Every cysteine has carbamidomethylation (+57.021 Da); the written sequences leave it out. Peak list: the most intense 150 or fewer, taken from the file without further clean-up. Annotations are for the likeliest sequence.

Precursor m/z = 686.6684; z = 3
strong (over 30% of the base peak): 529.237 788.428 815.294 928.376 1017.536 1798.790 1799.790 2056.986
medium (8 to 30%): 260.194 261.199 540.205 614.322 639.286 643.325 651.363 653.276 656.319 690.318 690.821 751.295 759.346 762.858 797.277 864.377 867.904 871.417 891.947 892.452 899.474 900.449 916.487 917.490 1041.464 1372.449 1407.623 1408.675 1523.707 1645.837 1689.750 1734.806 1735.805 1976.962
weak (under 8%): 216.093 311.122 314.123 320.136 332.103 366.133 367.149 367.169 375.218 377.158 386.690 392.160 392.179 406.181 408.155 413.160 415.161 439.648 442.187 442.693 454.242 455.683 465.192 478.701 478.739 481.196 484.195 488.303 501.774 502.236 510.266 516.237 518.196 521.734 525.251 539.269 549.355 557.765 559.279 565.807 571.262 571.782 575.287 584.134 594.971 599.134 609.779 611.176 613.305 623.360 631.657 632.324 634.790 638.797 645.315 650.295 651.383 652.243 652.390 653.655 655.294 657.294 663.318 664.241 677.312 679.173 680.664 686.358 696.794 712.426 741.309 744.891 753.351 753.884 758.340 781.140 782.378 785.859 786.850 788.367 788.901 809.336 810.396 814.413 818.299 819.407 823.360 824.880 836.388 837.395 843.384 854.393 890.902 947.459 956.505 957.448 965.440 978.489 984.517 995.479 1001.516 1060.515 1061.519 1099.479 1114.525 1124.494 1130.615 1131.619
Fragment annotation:
- y2, 260.194
- internal TQH, 367.169
- y3, 375.218
- internal YLD, 392.179
- b7²⁺, 408.155
- b3, 413.160
- b8-H2O²⁺, 455.683
- b4, 484.195
- y4, 488.303
- internal HYLD, 529.237
- y9²⁺, 565.807
- y15³⁺, 594.971
- y5, 651.363
- prec-H2O³⁺, 680.664
- b7-CH4SO, 751.295
- b13²⁺, 785.859
- y6, 788.428
- b7-H2O, 797.277
- y14-H2O²⁺, 814.413
- b7, 815.294
- b8-CH4SO, 864.377
- b15-H2O²⁺, 890.902
- y15²⁺, 891.947
- y15²⁺ M+1, 892.452
- y7-NH3, 899.474
- y7, 916.487
- y7 M+1, 917.490
- b8, 928.376
- y16-NH3²⁺, 947.459
- y8, 1017.536
- b9, 1041.464
- b10-H2O, 1124.494
- y9, 1130.615
- y9 M+1, 1131.619
- b12, 1407.623
- y14, 1645.837
- b15-CH4SO, 1734.806
- b15-CH4SO M+1, 1735.805
- b15, 1798.790
- b15 M+1, 1799.790
Rank 1: M(+15.99)QHASEDLLTQHYLDLK
Confidence in the match: 0.99
Cleavages seen: 12 of 16
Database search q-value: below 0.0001
Source protein: Nucleoside diphosphate kinase (LOC118494278, A0A8C9XU58)
Measured neutral mass: 2056.983 Da

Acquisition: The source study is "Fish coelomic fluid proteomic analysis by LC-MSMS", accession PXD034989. The study characterises the proteome of rainbow trout coelomic fluid and looks for proteins that explain why salmonid eggs stay viable after ovulation. Coelomic fluid from three salmonid species was compared with ovarian fluid from non-salmonid fishes. Rainbow trout coelomic fluid was also fractionated by gel filtration and anion exchange, and the fractions that preserved egg viability were analysed. Enzyme used for proteolysis: trypsin. Note that the instrument was timsTOF Pro.